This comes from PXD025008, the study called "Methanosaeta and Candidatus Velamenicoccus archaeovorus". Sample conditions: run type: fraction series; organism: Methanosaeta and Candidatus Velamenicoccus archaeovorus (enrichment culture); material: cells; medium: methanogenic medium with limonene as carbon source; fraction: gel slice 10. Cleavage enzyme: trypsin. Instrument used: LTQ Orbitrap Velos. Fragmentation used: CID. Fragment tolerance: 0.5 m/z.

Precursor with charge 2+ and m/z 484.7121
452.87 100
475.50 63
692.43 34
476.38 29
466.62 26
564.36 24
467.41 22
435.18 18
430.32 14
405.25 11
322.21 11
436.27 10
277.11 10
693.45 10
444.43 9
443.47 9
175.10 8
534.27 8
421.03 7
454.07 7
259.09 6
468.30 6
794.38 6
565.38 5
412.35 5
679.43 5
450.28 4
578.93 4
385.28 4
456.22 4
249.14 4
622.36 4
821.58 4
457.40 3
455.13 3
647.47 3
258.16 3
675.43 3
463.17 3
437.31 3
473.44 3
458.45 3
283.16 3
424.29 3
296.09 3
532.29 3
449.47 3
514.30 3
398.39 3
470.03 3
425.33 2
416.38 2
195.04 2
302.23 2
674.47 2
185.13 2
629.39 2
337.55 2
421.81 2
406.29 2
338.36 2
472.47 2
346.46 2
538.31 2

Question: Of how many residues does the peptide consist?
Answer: The peptide has 7 residues.

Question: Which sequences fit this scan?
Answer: M[Oxidation]EQELM[Oxidation]R [99%]

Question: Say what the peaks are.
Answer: 475.50 = parent-H2O 2+, 692.43 = y5, 564.36 = y4, 435.18 = y3, 405.25 = b3, 322.21 = y2, 277.11 = b2, 693.45 = y5 13C, 175.10 = y1, 534.27 = b4, 259.09 = b2-H2O, 794.38 = b6, 565.38 = y4 13C, 249.14 = a2, 647.47 = b5, 674.47 = y5-H2O, 629.39 = b5-H2O, 406.29 = b3 13C

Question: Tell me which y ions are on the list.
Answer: y1, y2, y3, y4 and y5.

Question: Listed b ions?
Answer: b2, b3, b4, b5 and b6.

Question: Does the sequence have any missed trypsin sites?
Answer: Zero missed sites.

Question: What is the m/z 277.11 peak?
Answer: m/z: 277.11 | Ion: b2 | Description: the first 2 residues (ME), charge 1+